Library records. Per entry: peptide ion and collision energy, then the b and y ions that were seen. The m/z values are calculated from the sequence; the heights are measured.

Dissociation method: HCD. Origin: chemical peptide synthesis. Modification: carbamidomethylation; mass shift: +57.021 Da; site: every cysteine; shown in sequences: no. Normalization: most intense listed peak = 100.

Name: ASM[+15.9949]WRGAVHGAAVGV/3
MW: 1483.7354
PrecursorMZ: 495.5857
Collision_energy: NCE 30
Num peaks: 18
118.086 23 y(1)
159.076 1 b(2)
175.108 36 y(2)
274.176 1 y(3)
438.213 1 b(8)^2+
506.743 11 b(9)^2+
535.253 32 b(10)^2+
570.772 74 b(11)^2+
590.323 1 y(12)^2+
606.291 100 b(12)^2+
610.331 2 y(7)
655.825 12 b(13)^2+
663.840 1 y(13)^2+
684.336 22 b(14)^2+
707.356 1 y(14)^2+
776.351 1 b(7)
875.419 6 b(8)
1012.478 2 b(9)

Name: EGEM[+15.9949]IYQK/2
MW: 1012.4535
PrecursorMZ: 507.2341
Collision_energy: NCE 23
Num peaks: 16
147.113 40 y(1)
187.071 1 b(2)
275.171 39 y(2)
316.114 3 b(3)
349.681 7 y(5)^2+
414.202 6 y(6)^2+
438.235 100 y(3)
442.713 3 y(7)^2+
463.149 3 b(4)
551.319 37 y(4)
576.233 6 b(5)
698.354 12 y(5)
739.297 5 b(6)
827.397 5 y(6)
867.355 6 b(7)
884.418 4 y(7)

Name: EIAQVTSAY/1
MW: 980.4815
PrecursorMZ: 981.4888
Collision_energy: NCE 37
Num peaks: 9
182.081 20 y(1)
243.134 100 b(2)
253.118 17 y(2)
314.171 47 b(3)
340.150 9 y(3)
441.198 5 y(4)
442.230 36 b(4)
540.266 2 y(5)
541.298 9 b(5)

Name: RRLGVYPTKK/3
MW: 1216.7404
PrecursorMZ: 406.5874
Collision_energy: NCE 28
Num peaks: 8
147.113 33 y(1)
275.208 6 y(2)
291.695 3 b(5)^2+
373.227 11 b(6)^2+
421.753 7 b(7)^2+
472.277 26 b(8)^2+
536.325 100 b(9)^2+
745.447 4 b(6)

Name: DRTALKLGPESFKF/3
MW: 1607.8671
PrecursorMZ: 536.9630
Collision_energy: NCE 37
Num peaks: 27
166.086 78 y(1)
272.135 10 b(2)
294.181 33 y(2)
343.203 2 b(6)^2+
373.183 7 b(3)
377.692 25 y(6)^2+
399.745 33 b(7)^2+
406.203 2 y(7)^2+
428.256 21 b(8)^2+
441.250 7 y(3)
444.220 33 b(4)
476.782 3 b(9)^2+
528.282 17 y(4)
541.304 10 b(10)^2+
557.304 100 b(5)
584.820 12 b(11)^2+
657.324 8 y(5)
658.354 9 b(12)^2+
685.399 76 b(6)
722.401 10 b(13)^2+
754.377 13 y(6)
798.483 15 b(7)
811.398 24 y(7)
855.505 15 b(8)
924.483 8 y(8)
1081.600 4 b(10)
1168.632 1 b(11)